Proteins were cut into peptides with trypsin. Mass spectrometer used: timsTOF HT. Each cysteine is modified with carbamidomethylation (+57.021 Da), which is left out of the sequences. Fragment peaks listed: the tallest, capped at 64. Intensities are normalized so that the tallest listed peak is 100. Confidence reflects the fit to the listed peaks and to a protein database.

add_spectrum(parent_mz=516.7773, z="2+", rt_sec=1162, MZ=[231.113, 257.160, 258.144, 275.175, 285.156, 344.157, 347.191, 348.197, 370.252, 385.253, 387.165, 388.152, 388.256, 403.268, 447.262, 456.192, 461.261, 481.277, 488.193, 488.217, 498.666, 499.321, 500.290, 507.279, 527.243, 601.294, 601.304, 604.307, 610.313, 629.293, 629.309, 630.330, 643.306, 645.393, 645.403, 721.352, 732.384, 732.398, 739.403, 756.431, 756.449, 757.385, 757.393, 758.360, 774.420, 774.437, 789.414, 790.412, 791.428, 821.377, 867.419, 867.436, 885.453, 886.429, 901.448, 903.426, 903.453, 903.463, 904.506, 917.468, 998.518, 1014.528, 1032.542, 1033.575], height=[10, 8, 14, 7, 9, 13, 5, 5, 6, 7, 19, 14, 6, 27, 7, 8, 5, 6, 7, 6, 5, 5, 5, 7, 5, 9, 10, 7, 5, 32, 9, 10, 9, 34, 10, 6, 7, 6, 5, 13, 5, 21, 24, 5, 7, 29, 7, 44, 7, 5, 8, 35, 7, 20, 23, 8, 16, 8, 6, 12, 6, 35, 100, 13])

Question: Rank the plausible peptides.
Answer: [-17.0265]-QFEEIKQK, very strong

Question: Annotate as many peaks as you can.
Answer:
  275.175 y2
  403.268 y3
  645.393 y5
  774.437 y6
  461.261 y7^2
  388.152 b3
  758.360 b6
  886.429 b7
  257.160 y2-H2O
  258.144 y2-NH3
  499.321 y4-NH3
  756.431 y6-H2O
  231.113 a2
  1032.542 precursor

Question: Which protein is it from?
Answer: UDP-N-acetylenolpyruvoylglucosamine reductase (murB, A0A3M7LA59), residues 248 to 255.

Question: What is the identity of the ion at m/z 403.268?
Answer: Ion: y3. m/z: 403.268. Corresponds to the last 3 residues (KQK), charge 1+.

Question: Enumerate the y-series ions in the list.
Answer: y2, y3, y5, y6 and y7.

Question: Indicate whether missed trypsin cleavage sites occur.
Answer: The number of missed sites is 1: after K6.